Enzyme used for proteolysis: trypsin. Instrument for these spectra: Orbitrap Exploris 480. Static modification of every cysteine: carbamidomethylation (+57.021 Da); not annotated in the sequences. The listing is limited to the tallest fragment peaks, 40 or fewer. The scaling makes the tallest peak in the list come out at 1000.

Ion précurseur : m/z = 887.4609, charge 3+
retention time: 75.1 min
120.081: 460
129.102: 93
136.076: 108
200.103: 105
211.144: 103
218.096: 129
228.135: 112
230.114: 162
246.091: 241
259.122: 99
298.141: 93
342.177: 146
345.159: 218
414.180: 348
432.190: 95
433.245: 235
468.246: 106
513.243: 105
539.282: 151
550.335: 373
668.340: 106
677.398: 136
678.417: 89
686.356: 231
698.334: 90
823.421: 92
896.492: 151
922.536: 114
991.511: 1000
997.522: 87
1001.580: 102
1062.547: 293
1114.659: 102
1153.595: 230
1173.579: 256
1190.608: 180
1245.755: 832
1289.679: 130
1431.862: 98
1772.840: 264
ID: QILMEAPLQEAFVQAPAESLAEFK
Certainty: 0.90
Formula: C121H190N28O37S
Calculated mass: 2659.3567 Da
Bond coverage: 8 of 23
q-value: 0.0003
Precursor neutral mass: 2659.361 Da
Order taken from the database: Q1-A6, P7-L8, Q9-E10, A11-F12, P16-A17, E18-K24
Annotated peaks:
120.081: 460 = F immonium
129.102: 93 = y1-H2O
136.076: 108 = ?
200.103: 105 = ?
211.144: 103 = ?
218.096: 129 = ?
228.135: 112 = ?
230.114: 162 = ?
246.091: 241 = ?
259.122: 99 = ?
298.141: 93 = internal EAP
342.177: 146 = ?
345.159: 218 = ?
414.180: 348 = ?
432.190: 95 = ?
433.245: 235 = ?
468.246: 106 = internal PLQE
513.243: 105 = ?
539.282: 151 = internal PLQEA
550.335: 373 = ?
668.340: 106 = b6-H2O
677.398: 136 = ?
678.417: 89 = ?
686.356: 231 = b6
698.334: 90 = ?
823.421: 92 = y7
896.492: 151 = b8
922.536: 114 = ?
991.511: 1000 = y9
997.522: 87 = ?
1001.580: 102 = ?
1062.547: 293 = y10
1114.659: 102 = ?
1153.595: 230 = b10
1173.579: 256 = y11-NH3
1190.608: 180 = y11
1245.755: 832 = ?
1289.679: 130 = y12
1431.862: 98 = ?
1772.840: 264 = ?